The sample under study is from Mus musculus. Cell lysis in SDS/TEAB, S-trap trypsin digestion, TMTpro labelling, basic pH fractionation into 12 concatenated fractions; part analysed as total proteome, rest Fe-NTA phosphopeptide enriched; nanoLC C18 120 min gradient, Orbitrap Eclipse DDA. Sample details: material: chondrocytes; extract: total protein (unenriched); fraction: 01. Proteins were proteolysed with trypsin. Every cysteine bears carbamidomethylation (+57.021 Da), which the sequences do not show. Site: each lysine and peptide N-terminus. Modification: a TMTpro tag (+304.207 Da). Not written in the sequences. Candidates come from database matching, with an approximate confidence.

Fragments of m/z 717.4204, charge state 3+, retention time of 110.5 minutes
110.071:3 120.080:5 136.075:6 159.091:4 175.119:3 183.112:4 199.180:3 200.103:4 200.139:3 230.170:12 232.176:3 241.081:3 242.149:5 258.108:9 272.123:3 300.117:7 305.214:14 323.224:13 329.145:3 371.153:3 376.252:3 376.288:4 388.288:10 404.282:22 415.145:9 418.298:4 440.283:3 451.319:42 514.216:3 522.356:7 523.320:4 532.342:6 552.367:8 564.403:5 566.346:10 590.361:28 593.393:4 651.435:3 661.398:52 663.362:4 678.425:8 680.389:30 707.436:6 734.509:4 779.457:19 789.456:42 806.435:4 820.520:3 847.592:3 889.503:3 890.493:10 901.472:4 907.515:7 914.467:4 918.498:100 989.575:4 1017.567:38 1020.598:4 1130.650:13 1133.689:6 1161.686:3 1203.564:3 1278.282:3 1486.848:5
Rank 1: VWAQEVLLQVNDK (confident, 99%)
Mods: only the fixed ones; Error: +0.1 ppm; Matched intensity: 72%; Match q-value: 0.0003; Protein: Epidermal growth factor receptor kinase substrate 8-like protein 2 (Eps8l2, Q99K30); Organism: Mus musculus
Peaks accounted for: 918.498 b5, 661.398 b3, 789.456 b4, 451.319 y1, 1017.567 b6, 680.389 y3, 590.361 b2, 404.282 b1, 779.457 y4, 305.214 cleaved tag, 1130.650 b7, 890.493 y5-NH3, 566.346 y2, 258.108 int(QE), 907.515 y5, 1133.689 y7, 242.149 int(LQ), 663.362 y3-NH3, 200.103 int(AQ), 159.091 immonium W, 1020.598 y6, 376.288 a1, 989.575 a6, 901.472 b5-NH3, 889.503 y5-H2O, 329.145 int(AQE)